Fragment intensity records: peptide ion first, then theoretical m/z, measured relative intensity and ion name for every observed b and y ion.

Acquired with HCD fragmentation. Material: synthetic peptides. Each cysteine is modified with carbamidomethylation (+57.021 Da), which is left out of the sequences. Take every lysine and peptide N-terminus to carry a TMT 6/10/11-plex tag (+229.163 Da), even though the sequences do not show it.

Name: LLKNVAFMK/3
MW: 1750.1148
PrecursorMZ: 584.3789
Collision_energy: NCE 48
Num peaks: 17
343.254 999 b1
376.276 719 y1
407.302 230 b3++
456.338 360 b2
464.323 609 b4++
507.316 380 y2
513.857 300 b5++
549.376 280 b6++
622.910 60 b7++
648.399 40 y7++
654.385 290 y3
725.422 240 y4
813.596 40 b3
824.490 110 y5
927.639 100 b4
938.533 80 y6
1097.745 30 b6

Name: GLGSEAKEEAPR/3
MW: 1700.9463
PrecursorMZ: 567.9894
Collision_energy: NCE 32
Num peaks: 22
175.119 150 y1
272.172 80 y2
287.192 40 b1
343.209 400 y3
400.276 50 b2
457.297 20 b3
472.251 240 y4
479.780 30 y6++
515.298 320 y7++
544.329 50 b4
551.337 160 b7++
579.819 30 y8++
601.294 20 y5
615.858 509 b8++
623.335 40 y9++
651.846 120 y10++
673.372 160 b5
680.380 999 b9++
708.388 70 y11++
715.898 639 b10++
744.409 20 b6
764.425 190 b11++

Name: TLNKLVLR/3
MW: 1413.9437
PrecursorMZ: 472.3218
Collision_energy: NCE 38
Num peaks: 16
175.119 809 y1
288.203 70 y2
331.218 140 b1
387.271 50 y3
429.310 30 y5++
444.302 250 b2
458.305 999 b4++
486.332 80 y6++
500.355 80 y4
514.847 899 b5++
542.874 170 y7++
558.345 50 b3
564.381 649 b6++
620.923 280 b7++
971.656 30 y6
1028.687 20 b5

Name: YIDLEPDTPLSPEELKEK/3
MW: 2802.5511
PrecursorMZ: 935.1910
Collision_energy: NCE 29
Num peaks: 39
376.276 120 y1
393.234 190 b1
431.792 40 y3++
488.334 80 y4++
505.318 90 y2
506.318 160 b2
552.855 100 y5++
621.345 549 b3
665.903 460 y7++
709.419 290 y8++
734.429 220 b4
765.961 20 y9++
814.487 500 y10++
862.576 80 y3
863.471 999 b5
865.011 529 y11++
922.524 30 y12++
960.524 20 b6
971.051 629 y13++
975.660 70 y4
1035.572 90 y14++
1075.551 360 b7
1092.114 230 y15++
1104.703 60 y5
1149.628 100 y16++
1150.127 120 b16++
1176.599 290 b8
1206.170 50 y17++
1214.649 60 b17++
1233.745 40 y6
1330.798 480 y7
1386.735 70 b10
1417.830 180 y8
1473.767 90 b11
1530.914 40 y9
1627.967 120 y10
1699.863 10 b13
1729.015 10 y11
1941.094 40 y13

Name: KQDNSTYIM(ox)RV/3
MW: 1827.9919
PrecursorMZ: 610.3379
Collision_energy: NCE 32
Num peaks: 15
274.187 21 y2
294.218 83 b1++
358.247 62 b2++
415.760 999 b3++
472.782 146 b4++
516.298 104 b5++
534.307 21 y4
566.822 187 b6++
648.353 395 b7++
697.370 42 y5
704.895 270 b8++
778.413 83 b9++
798.418 21 y6
885.450 21 y7
999.493 104 y8

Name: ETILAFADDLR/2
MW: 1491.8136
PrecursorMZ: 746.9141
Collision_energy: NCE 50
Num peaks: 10
175.119 669 y1
288.203 999 y2
359.213 420 b1
403.230 100 y3
460.260 490 b2
518.257 10 y4
573.345 320 b3
589.294 10 y5
686.429 200 b4
757.466 90 b5

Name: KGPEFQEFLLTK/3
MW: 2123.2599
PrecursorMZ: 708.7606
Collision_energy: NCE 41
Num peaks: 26
294.218 60 b1++
322.728 130 b2++
371.255 30 b3++
376.276 470 y1
435.776 699 b4++
477.323 729 y2
509.310 320 b5++
573.340 679 b6++
587.428 160 b1
590.407 549 y3
637.861 999 b7++
644.450 60 b2
703.492 240 y4
711.395 340 b8++
767.937 80 b9++
824.479 20 b10++
850.560 140 y5
870.545 80 b4
979.603 70 y6
1017.613 50 b5
1107.661 20 y7
1145.672 40 b6
1254.729 10 y8
1274.714 50 b7
1421.783 20 b8
1537.846 20 y11

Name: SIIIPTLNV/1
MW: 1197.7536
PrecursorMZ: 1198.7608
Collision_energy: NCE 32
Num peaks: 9
232.129 10 y2
317.202 100 b1
345.213 10 y3
430.286 370 b2
543.370 999 b3
656.454 869 b4
753.507 10 b5
854.555 60 b6
967.639 30 b7

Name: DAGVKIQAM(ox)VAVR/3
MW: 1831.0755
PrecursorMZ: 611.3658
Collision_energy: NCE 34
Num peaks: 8
175.119 999 y1
345.197 500 b1
465.295 500 b5++
521.837 500 b6++
585.866 500 b7++
621.385 500 b8++
694.902 250 b9++
744.436 250 b10++

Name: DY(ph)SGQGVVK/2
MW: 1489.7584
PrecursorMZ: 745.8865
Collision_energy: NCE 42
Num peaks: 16
345.197 589 b1
376.276 999 y1
475.344 519 y2
574.413 110 y3
588.227 190 b2
631.434 310 y4
675.259 120 b3
732.280 130 b4
759.493 60 y5
816.514 110 y6
860.339 230 b5
903.546 90 y7
917.360 300 b6
1016.429 240 b7
1115.497 110 b8
1146.576 40 y8

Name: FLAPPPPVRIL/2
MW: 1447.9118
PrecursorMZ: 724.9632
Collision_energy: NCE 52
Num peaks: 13
245.186 20 y2
347.734 10 y6++
377.239 959 b1
401.287 40 y3
490.323 559 b2
500.355 20 y4
561.360 999 b3
597.408 70 y5
658.413 20 b4
694.461 110 y6
791.514 100 y7
888.567 70 y8
959.604 20 y9

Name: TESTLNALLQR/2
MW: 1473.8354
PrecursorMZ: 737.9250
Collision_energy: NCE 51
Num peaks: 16
175.119 799 y1
303.178 120 y2
331.218 300 b1
414.259 20 y7++
416.262 70 y3
460.260 490 b2
529.346 30 y4
547.292 470 b3
600.383 50 y5
648.340 999 b4
714.426 40 y6
761.424 460 b5
827.510 30 y7
875.467 539 b6
946.504 110 b7
1015.589 30 y9